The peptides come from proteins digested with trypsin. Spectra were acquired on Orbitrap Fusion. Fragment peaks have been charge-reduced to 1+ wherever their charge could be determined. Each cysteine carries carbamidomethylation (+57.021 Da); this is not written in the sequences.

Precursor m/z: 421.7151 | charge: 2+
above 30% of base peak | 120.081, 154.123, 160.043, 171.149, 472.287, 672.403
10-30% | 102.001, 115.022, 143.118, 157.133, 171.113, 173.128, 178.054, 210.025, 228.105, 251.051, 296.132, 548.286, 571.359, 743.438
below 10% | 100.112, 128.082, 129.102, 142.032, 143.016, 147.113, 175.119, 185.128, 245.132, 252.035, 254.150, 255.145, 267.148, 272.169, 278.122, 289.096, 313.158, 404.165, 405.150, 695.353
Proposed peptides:
1. FFGCALK	0.90
Share of listed intensity explained: 16% | Cleavages seen: 3 of 6 | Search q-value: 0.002 | Neutral mass: 841.416 Da | Stretches of unproven order: G3-L6
Peak annotations: 120.081 immonium F; 548.286 y5; 267.148 a2; 129.102 y1-18; 147.113 y1; 695.353 y6